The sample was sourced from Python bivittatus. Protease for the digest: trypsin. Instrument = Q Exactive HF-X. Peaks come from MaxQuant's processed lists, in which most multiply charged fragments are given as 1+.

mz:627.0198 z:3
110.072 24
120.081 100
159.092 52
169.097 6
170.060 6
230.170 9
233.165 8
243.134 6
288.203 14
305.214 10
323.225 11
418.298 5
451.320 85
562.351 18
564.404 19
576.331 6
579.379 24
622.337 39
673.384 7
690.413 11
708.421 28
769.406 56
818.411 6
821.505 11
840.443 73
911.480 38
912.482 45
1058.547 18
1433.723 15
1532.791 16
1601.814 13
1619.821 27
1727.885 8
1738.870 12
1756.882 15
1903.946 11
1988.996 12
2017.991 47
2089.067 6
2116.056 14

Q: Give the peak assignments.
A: {"120.081": "imm(F)", "243.134": "internal LE", "305.214": "intact tag", "451.320": "y1", "562.351": "y2-17", "579.379": "y2", "622.337": "b3", "690.413": "y3-18", "708.421": "y3", "769.406": "b4", "821.505": "y4", "840.443": "b5", "911.480": "b6", "1058.547": "b7"}

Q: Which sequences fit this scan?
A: {"(tmtpro)-TTDFAAFLEQK(tmtpro)": "99%"}

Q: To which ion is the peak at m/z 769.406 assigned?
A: For m/z 769.406, the assignment is b4: the first 4 residues (TTDF), charge 1+.

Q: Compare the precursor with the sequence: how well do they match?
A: The theoretical value, m/z 627.0201, yields a relative error of -0.4 ppm.

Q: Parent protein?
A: Integrin beta-1-binding protein 2 (ITGB1BP2, A0A9F2NQH6), residues 197 to 207.

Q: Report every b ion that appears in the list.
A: b3, b4, b5, b6 and b7.